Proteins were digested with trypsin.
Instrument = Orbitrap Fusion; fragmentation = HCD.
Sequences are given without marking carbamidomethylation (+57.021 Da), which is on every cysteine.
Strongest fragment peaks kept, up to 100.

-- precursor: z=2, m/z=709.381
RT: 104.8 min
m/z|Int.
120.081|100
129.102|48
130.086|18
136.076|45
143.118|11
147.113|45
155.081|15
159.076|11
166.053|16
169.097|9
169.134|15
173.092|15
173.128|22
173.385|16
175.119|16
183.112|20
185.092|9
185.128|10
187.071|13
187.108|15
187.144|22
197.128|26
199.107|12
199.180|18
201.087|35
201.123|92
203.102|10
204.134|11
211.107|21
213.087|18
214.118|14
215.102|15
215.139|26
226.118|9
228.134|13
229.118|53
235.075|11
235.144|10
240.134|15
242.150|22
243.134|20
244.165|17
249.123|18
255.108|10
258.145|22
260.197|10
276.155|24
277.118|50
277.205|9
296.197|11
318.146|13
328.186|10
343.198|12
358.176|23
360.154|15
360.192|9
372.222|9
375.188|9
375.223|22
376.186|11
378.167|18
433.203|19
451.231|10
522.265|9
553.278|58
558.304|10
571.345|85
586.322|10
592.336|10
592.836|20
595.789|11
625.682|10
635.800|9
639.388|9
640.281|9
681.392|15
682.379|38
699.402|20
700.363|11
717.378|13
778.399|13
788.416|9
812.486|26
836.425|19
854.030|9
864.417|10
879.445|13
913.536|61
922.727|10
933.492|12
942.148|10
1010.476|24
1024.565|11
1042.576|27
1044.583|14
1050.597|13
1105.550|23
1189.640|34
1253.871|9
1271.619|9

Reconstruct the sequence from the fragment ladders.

The precursor at m/z 709.381 with charge 2+ has a neutral mass of 1416.747 Da.

Take water plus a proton (19.018) as the start and read the y series from the C-terminus:
y1 147.113: +128.095 = K
y2 276.155: +129.042 = E
y3 375.223: +99.068 = V
y5 571.345: +196.122 = a gap that fits P + V (order open)
y6 699.402: +128.057 = Q
y7 812.486: +113.084 = L/I
y8 913.536: +101.050 = T
y9 1042.576: +129.040 = E
y10 1189.640: +147.064 = F
Last y ion to MH+: 228.11 = a gap that fits D + L/I, or E + V (order open)

Reading the b ions from the N-terminus, with a proton (1.007) as the start:
b2 229.118: +228.111 = a gap that fits D + L/I, or E + V, or M + P (order open)
b3 376.186: +147.068 = F

Reading, N- to C-terminus: [gap 228.111]FETLQ[gap 196.122]VEK (unresolved stretches are given as masses). Any L could be I.

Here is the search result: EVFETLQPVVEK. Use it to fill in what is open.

228.111 = EV (calculated 228.111)
196.122 = PV (calculated 196.121)
Its calculated mass is 1416.750 Da, and the precursor gives 1416.747.

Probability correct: 99%
Explained peaks: y(1) (147.11) | y(2) (276.16) | y(3) (375.22) | y(5) (571.35) | y(6) (699.40) | y(7) (812.49) | y(8) (913.54) | y(9) (1042.58) | y(10) (1189.64) | b(2) (229.12) | b(3) (376.19) | y(1)-H2O (129.10) | y(1)-NH3 (130.09) | y(2)-H2O (258.15) | y(6)-H2O (681.39) | y(6)-NH3 (682.38) | y(9)-H2O (1024.57) | y(10)-H2O²⁺ (586.32) | b(2)-H2O (211.11) | b(3)-H2O (358.18) | a(2) (201.12) | internal-PVV (296.20) | internal-VVE (328.19) | internal-TLQ (343.20) | internal-FET-H2O (360.15) | internal-FET (378.17) | imm(F) (120.08)